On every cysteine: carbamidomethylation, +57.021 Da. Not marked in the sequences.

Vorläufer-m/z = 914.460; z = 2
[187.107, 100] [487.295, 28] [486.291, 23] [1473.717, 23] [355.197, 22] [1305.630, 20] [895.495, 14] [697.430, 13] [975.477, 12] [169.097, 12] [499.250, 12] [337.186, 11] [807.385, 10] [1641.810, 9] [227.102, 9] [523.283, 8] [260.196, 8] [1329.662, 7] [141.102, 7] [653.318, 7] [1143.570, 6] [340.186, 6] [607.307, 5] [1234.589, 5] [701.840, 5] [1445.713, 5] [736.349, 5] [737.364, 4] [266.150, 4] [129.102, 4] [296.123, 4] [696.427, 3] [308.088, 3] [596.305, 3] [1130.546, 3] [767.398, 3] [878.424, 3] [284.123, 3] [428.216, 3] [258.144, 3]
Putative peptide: EPKPADKSAQEASEVNK - fairly confident, 90%
Monoisotopic mass: 1826.9010 Da; Backbone bonds with an ion: 4 of 16; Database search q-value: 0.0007; From protein: [histone H3]-lysine(4) N-methyltransferase (kmt2bb, F8W580); Protein positions: 333-349; Species: Danio rerio
Fragment matches:
ion	m/z
y1-H2O+	129.102
b2+	227.102
int. PAD	284.123
b3-H2O+	337.186
b3+	355.197
int. PADKS	499.250
b5+	523.283
y12++	653.318
y14++	737.364
y9+	975.477
y12+	1305.630
y14+	1473.717

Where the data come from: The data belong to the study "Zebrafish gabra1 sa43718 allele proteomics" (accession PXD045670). Sampled organism(s): Danio rerio. Enzymatic digestion was performed using trypsin. Mass spectrometer used: Q Exactive.